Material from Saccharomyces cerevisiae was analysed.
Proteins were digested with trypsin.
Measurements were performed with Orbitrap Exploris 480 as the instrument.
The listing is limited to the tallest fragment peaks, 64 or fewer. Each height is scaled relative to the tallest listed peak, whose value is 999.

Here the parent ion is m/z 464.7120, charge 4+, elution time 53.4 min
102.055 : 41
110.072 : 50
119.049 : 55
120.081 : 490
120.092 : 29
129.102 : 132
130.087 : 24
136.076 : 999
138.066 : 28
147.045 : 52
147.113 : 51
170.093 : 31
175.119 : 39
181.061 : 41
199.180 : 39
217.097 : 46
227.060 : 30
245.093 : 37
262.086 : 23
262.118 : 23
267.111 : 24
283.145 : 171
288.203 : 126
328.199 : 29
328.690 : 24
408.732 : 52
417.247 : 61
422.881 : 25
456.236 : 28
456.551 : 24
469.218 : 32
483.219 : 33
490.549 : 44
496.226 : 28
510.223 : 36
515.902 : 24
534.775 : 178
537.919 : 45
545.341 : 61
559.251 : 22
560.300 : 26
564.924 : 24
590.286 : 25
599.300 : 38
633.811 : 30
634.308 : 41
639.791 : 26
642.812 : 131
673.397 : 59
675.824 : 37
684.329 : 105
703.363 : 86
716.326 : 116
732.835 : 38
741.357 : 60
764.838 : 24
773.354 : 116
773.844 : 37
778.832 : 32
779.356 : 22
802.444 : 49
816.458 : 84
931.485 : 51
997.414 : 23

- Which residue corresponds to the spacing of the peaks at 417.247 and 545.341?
  Subtraction gives 128.094, which matches the residue mass of lysine (K) (128.095).

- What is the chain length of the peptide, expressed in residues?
  Residues: 14.

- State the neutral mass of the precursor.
  1854.819 Da; that is (m/z − 1.00728) times 4.

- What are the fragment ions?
  y1 +R	175.119
y2 +L	288.203
y3 +E	417.247
y4 +K	545.341
y5 +Q	673.397
y6 +E	802.444
y7 +E	931.485
y8^2+ +H	534.775
y9^2+ +E	599.300
y10^2+ +S	642.812
y11^2+ +M[Oxidation]	716.326
y12^2+ +N	773.354
y12^3+	515.902
y13^3+ +F	564.924
y5-H2O^2+	328.199
y5-NH3^2+	328.690
y9-H2O^2+	590.286
y10-H2O^2+	633.811
y10-NH3^2+	634.308
y11-CH4SO^2+	684.329
y12-CH4SO^2+	741.357
y12-NH3^2+	764.838
a2	283.145
internal-NM[Oxidation]	262.086
internal-FN	262.118
internal-EH	267.111
Imm-E	102.055
Imm-H	110.072
Imm-F	120.081
Imm-Y	136.076

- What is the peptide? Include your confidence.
  1. YFNM[Oxidation]SEHEEQKELR - almost certain